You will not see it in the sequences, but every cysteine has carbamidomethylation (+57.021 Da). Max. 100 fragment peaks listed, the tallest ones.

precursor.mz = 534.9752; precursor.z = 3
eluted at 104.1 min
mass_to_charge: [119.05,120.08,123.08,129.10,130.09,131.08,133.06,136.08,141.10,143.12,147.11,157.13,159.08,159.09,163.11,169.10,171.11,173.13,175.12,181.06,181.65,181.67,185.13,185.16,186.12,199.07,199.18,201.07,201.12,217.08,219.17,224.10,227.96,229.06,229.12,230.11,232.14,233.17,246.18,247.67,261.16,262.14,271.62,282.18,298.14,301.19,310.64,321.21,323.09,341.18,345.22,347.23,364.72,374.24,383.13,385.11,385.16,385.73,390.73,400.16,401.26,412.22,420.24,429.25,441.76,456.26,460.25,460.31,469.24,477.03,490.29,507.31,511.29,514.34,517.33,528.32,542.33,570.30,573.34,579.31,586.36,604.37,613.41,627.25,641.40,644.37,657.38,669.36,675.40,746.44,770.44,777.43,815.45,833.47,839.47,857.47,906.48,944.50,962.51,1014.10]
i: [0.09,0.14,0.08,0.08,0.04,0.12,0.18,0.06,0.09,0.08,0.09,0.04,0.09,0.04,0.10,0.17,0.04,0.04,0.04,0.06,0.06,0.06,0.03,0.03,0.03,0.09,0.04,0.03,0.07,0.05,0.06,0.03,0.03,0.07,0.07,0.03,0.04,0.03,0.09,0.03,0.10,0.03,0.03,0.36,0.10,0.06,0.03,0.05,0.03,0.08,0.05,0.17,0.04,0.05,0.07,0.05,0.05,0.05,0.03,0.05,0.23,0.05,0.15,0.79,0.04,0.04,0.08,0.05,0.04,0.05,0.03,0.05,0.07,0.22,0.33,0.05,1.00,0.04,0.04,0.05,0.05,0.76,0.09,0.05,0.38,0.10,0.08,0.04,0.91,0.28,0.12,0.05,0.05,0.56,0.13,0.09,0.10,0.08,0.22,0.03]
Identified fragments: 147.11: y1+ +K | 246.18: y2+ +V | 347.23: y3+ +T | 460.31: y4+ +L | 517.33: y5+ +G | 604.37: y6+ +S | 675.40: y7+ +A | 746.44: y8+ +A | 833.47: y9+ +S | 962.51: y10+ +E | 169.10: b2+ +PA | 282.18: b3+ +L | 429.25: b4+ +F | 542.33: b5+ +I | 641.40: b6+ +V | 857.47: b8+ +ES | 129.10: y1-H2O+ | 130.09: y1-NH3+ | 586.36: y6-H2O+ | 364.72: y8-H2O++ | 944.50: y10-H2O+ | 839.47: b8-H2O+ | 141.10: a2+ | 401.26: a4+ | 514.34: a5+ | 613.41: a6+ | 131.08: int(SA-CO) | 143.12: int(GL-CO) | 157.13: int(AL-CO) | 159.08: int(SA) | 171.11: int(GL) | 173.13: int(TV-CO) | 185.13: int(AL) | 199.07: int(ES-H2O) | 201.12: int(TV) | 217.08: int(ES) | 229.12: int(VE) | 230.11: int(SAA) | 233.17: int(LF-CO) | 261.16: int(LF) | 120.08: imm F
Possible identities:
1) PALFIVESAASGLTVK (confidence 99%)
Elemental formula: C74H123N17O22; Monoisotopic mass: 1601.9029 Da; Mass error: +0.6 ppm; Matched intensity: 71%; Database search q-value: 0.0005; Protein: Probable acyl-CoA dehydrogenase FadE24 (fadE24, P95187); Observed mass: 1601.904 Da

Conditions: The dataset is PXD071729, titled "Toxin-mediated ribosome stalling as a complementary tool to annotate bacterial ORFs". The biological material was derived from Mycobacterium tuberculosis H37Rv. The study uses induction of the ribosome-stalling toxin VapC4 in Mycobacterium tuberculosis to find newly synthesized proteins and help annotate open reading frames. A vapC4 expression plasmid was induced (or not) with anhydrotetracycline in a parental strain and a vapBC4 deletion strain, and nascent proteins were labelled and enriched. Proteins were subjected to digestion with trypsin. Data were collected on Orbitrap Eclipse.